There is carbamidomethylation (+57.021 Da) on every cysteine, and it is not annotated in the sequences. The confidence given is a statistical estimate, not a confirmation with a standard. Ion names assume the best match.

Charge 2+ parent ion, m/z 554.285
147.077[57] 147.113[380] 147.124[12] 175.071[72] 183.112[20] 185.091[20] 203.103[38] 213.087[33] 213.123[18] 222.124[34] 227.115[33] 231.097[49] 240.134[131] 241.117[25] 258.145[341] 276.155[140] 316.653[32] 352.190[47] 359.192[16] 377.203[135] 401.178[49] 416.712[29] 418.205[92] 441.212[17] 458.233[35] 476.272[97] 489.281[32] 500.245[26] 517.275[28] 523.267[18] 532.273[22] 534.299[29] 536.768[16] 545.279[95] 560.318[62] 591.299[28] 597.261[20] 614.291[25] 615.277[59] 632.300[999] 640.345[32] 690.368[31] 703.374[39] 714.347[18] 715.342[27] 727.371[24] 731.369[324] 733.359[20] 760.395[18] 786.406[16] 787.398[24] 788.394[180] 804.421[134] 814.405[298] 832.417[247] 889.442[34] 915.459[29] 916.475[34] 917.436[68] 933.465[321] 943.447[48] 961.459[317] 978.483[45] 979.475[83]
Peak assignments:
147.113 y1
276.155 y2
377.203 y3
476.272 y4
591.299 y5
690.368 y6
175.071 b2
418.205 b4
517.275 b5
632.300 b6
316.653 b6++
731.369 b7
832.417 b8
416.712 b8++
961.459 b9
258.145 y2-H2O
359.192 y3-H2O
916.475 y8-NH3
401.178 b4-NH3
500.245 b5-NH3
614.291 b6-H2O
615.277 b6-NH3
714.347 b7-NH3
814.405 b8-H2O
943.447 b9-H2O
147.077 a2
489.281 a5
703.374 a7
804.421 a8
933.465 a9
545.279 parent-H2O++
203.103 internal TE-CO
213.087 internal TE-H2O
231.097 internal TE
458.233 internal SRVD
Candidates, best first: {"SSSRVDVTEK": "99%"}
PTMs: none
Calculated monoisotopic mass: 1106.5568 Da
Share of listed intensity explained: 81%
Bonds covered: 7 of 9
Termini: one end was not made by the enzyme
Order not shown by the fragments: S3-R4

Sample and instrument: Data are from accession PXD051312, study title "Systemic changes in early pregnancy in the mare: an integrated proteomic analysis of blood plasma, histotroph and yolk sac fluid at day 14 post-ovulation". Taxonomy: Equus caballus. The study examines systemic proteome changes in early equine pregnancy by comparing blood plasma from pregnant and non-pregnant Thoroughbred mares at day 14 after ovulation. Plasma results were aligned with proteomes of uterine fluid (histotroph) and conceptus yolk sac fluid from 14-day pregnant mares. Digestion protease: trypsin. Peptide fragmentation: HCD.